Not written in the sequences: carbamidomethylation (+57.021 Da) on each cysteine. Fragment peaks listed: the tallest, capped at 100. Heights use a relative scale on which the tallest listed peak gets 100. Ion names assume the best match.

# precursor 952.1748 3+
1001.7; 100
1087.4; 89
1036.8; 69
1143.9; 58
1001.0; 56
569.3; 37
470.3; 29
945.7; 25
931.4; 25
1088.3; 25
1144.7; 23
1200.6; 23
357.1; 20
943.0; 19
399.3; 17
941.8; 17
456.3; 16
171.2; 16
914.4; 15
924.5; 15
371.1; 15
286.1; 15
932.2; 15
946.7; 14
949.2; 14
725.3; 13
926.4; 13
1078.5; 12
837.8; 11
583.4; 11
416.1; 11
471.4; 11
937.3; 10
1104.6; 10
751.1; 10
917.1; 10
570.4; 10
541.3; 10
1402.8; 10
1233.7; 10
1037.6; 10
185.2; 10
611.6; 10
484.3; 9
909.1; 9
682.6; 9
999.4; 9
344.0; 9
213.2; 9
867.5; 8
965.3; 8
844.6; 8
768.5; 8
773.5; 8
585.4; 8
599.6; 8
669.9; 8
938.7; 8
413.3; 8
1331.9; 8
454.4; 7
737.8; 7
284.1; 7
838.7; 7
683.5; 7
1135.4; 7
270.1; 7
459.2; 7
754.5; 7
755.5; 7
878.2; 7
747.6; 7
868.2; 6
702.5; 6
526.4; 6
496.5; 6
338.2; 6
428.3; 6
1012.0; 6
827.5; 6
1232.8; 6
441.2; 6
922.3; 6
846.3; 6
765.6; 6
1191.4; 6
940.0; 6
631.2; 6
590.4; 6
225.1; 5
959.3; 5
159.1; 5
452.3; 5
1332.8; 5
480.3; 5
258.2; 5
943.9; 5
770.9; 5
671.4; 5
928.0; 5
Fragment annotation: 416.1 is y4 | 773.5 is y7 +EVE | 844.6 is y8 +A | 1104.6 is y10 +ME | 1232.8 is y11 +K | 1402.8 is y13 +AV | 924.5 is y17²⁺ | 1001.0 is y19²⁺ +PG | 1036.8 is y20²⁺ +A | 1087.4 is y21²⁺ +T | 725.3 is y21³⁺ | 1143.9 is y22²⁺ +I | 1200.6 is y23²⁺ +L | 171.2 is b2 +AV | 270.1 is b3 +V | 456.3 is b5 +DA | 569.3 is b6 +L | 682.6 is b7 +I | 941.8 is b19²⁺ | 399.3 is y4-NH3 | 827.5 is y8-NH3 | 765.6 is b8-H2O | 541.3 is a6 | 570.4 is b6 iso1
Peptide: AVVDALITAPGLMAEAVKMEAEVEGLAR
Probability: 0.99
PTMs: none; Precursor mass error: +1.6 ppm; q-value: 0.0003; Source protein: Glutamine--fructose-6-phosphate aminotransferase [isomerizing] (glmS, A0AAX3WDS7); Residues: 431-458; Organism: Methylorubrum extorquens; Residues whose order the peaks leave open: A1-V2, D4-A5, P10-G11, L12-E15, A16-V17, E22-E24, G25-R28

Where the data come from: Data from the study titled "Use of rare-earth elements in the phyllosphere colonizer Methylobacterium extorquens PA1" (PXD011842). This sample is of Methylorubrum extorquens PA1 origin. Proteolytic enzyme: trypsin. Recorded with HCD fragmentation (instrument: Orbitrap Fusion). Fragment masses are of low resolution, good to about 0.5 m/z.